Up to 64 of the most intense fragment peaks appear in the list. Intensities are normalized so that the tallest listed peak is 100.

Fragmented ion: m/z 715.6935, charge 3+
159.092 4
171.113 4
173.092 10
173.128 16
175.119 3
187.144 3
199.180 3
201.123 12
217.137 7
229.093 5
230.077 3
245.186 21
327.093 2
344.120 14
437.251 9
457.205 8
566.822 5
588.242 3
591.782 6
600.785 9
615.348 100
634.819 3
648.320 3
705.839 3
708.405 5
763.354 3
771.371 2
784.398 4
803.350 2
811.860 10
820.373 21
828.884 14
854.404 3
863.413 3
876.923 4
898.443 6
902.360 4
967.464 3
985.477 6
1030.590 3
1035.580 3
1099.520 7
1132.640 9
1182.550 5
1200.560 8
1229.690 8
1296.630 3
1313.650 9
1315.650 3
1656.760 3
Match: SIVHPSYNSNTLNNDIMLI
Probability correct: 99%
Modified residues: none
Elemental formula: C93H149N25O31S
Calculated mass: 2144.0572 Da
Precursor error: +0.7 ppm
Bond coverage: 11 of 18
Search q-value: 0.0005
Protein match: Serine protease 1 (PRSS1, P00760)
Location: 93-111
Ions assigned: [(245.186, "y2"), (201.123, "b2"), (437.251, "b4"), (784.398, "b7"), (898.443, "b8"), (985.477, "b9"), (1099.520, "b10"), (1200.560, "b11"), (600.785, "b11^2+"), (1313.650, "b12"), (771.371, "b14^2+"), (1656.760, "b15"), (828.884, "b15^2+"), (967.464, "b9-18"), (1182.550, "b11-18"), (591.782, "b11-18^2+"), (1296.630, "b12-17"), (648.320, "b12-18^2+"), (705.839, "b13-17^2+"), (820.373, "b15-17^2+"), (173.128, "a2"), (229.093, "internal NN"), (230.077, "internal ND"), (344.120, "internal NND"), (457.205, "internal LNND")]

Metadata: Organism of origin: Mus musculus. Sample details: material: brain. Enzyme: trypsin. Instrument of acquisition: Q Exactive.